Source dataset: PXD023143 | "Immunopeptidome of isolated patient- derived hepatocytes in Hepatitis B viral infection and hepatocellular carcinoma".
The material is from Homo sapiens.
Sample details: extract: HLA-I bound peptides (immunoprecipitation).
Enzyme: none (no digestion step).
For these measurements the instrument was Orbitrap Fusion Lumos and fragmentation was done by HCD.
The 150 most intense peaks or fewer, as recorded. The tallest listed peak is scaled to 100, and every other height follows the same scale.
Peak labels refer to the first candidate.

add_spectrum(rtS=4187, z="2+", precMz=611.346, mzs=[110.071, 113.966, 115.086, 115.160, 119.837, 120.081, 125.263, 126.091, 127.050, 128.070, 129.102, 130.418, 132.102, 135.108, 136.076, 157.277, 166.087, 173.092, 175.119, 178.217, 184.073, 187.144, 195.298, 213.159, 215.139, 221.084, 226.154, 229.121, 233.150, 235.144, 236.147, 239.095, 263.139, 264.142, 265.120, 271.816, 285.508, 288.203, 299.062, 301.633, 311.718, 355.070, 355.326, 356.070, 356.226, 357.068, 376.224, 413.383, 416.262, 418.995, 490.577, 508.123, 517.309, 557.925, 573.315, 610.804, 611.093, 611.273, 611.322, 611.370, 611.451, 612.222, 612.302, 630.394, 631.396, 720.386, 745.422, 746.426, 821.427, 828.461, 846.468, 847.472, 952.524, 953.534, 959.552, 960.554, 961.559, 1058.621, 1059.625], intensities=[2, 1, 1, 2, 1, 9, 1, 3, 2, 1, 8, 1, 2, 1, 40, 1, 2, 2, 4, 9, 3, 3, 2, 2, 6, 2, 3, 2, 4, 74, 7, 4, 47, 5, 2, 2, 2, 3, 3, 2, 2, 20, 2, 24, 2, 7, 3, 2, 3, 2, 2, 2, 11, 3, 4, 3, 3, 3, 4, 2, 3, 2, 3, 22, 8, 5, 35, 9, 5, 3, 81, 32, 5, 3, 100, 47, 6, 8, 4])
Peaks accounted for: 175.119 [y1+ +R]; 288.203 [y2+ +L]; 416.262 [y3+ +Q]; 517.309 [y4+ +T]; 630.394 [y5+ +L]; 745.422 [y6+ +D]; 846.468 [y7+ +T]; 959.552 [y8+ +I]; 1058.621 [y9+ +V]; 263.139 [b2+ +YV]; 376.224 [b3+ +I]; 828.461 [y7-H2O+]; 235.144 [a2+]; 187.144 [internal IT-CO]; 213.159 [internal VI]; 215.139 [internal IT]; 136.076 [imm. Y]; 236.147 [a2+ isotope]; 264.142 [b2+ isotope]; 631.396 [y5+ isotope]; 746.426 [y6+ isotope]; 847.472 [y7+ isotope]; 960.554 [y8+ isotope]; 961.559 [y8+ 2nd isotope]; 1059.625 [y9+ isotope]
Candidates: {"YVITDLTQLR": "99%"}
Molecular formula: C55H92N14O17
Monoisotopic mass: 1220.6765 Da
Explained intensity: 74%
Bond coverage: 9 of 9
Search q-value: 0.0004
Source protein: Interleukin-1 receptor-associated kinase-like 2 (IRAK2, O43187)
Residues: 34-43
Protein's organism: Homo sapiens
Observed mass: 1220.677 Da
Stretches of unproven order: none